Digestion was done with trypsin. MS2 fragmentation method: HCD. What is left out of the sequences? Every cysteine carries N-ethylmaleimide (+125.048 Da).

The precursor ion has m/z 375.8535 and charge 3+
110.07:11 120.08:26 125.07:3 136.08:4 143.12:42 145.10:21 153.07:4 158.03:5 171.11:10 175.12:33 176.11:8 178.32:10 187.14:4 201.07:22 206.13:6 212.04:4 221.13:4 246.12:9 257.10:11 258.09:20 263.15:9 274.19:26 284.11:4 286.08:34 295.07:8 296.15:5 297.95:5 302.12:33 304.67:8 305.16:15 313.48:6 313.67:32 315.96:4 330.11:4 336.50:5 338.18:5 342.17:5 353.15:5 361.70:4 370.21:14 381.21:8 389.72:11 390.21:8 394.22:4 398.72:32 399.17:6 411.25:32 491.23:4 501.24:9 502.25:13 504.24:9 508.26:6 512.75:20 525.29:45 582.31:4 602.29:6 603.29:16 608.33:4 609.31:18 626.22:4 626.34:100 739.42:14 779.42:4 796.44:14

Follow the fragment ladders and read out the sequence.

Precursor m/z 375.8535, charge 3+, neutral mass 1124.539 Da.

From a start of water plus a proton (19.018), the y ions read from the C-terminal end:
y1 175.12: +156.10 = R
y2 274.19: +99.07 = V
y3 411.25: +137.06 = H
y4 525.29: +114.04 = N
y5 626.34: +101.05 = T
y6 739.42: +113.08 = L/I
y7 796.44: +57.02 = G
The gap from the last y ion to the whole peptide (MH+) is 329.11, which corresponds to a gap (could be C(+125.05) + T, in either order)

These steps get as far as [gap 329.11]GLTNHVR, leaving the gaps open. Leu and Ile weigh the same, so both are written L.

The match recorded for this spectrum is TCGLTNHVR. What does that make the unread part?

329.11 Da is TC(+125.05), whose residues add up to 329.105.
The peptide's calculated mass is 1124.540 Da.

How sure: 99%
Labelled peaks: 110.07 [imm H] | 143.12 [internal GL-CO] | 171.11 [internal GL] | 175.12 [y1] | 206.13 [y3 2+] | 258.09 [internal CG-CO] | 263.15 [y4 2+] | 274.19 [y2] | 286.08 [internal CG] | 302.12 [a2] | 304.67 [y5-H2O 2+] | 305.16 [y5-NH3 2+] | 313.67 [y5 2+] | 330.11 [b2] | 342.17 [y8 3+] | 353.15 [internal TNH] | 361.70 [y6-NH3 2+] | 370.21 [y6 2+] | 389.72 [y7-H2O 2+] | 390.21 [y7-NH3 2+] | 394.22 [y3-NH3] | 398.72 [y7 2+] | 399.17 [internal CGL] | 411.25 [y3] | 504.24 [y8-NH3 2+] | 508.26 [y4-NH3] | 512.75 [y8 2+] | 525.29 [y4] | 608.33 [y5-H2O] | 609.31 [y5-NH3] | 626.34 [y5] | 739.42 [y6] | 779.42 [y7-NH3] | 796.44 [y7]